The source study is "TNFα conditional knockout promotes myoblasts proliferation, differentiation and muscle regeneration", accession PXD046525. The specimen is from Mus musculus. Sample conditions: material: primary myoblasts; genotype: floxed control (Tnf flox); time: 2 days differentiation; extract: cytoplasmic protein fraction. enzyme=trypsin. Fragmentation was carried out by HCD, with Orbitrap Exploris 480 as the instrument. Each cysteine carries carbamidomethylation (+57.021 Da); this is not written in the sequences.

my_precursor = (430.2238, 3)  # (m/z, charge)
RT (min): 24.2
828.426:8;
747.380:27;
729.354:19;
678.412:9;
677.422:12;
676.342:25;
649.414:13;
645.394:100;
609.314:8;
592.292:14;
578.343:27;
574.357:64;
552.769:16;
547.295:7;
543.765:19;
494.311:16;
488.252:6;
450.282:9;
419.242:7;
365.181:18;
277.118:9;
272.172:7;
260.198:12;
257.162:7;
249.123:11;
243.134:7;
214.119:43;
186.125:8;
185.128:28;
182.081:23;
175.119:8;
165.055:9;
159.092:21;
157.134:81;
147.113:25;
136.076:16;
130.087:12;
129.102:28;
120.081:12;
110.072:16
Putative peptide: ALEFVHTESQK
Estimated confidence: very high, 99%
Molecular formula: C57H89N15O19
Matched intensity: 39%
Bond coverage: 7 of 10
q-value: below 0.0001
Protein match: Golgb1 protein (Golgb1, B2RWW2)
Protein positions: 2032-2042
Measured neutral mass: 1287.650 Da
Fragment annotation:
828.426:8 <y7+>;
747.380:27 <none>;
729.354:19 <y6+>;
678.412:9 <none>;
677.422:12 <none>;
676.342:25 <none>;
649.414:13 <none>;
645.394:100 <none>;
609.314:8 <y10++>;
592.292:14 <y5+>;
578.343:27 <none>;
574.357:64 <none>;
552.769:16 <y9++>;
547.295:7 <none>;
543.765:19 <y9-H2O++>;
494.311:16 <none>;
488.252:6 <y8++>;
450.282:9 <none>;
419.242:7 <none>;
365.181:18 <y6++>;
277.118:9 <none>;
272.172:7 <none>;
260.198:12 <none>;
257.162:7 <y2-H2O+>;
249.123:11 <none>;
243.134:7 <none>;
214.119:43 <none>;
186.125:8 <none>;
185.128:28 <b2+>;
182.081:23 <none>;
175.119:8 <none>;
165.055:9 <none>;
159.092:21 <none>;
157.134:81 <a2+>;
147.113:25 <y1+>;
136.076:16 <none>;
130.087:12 <y1-NH3+>;
129.102:28 <y1-H2O+>;
120.081:12 <imm(F)>;
110.072:16 <imm(H)>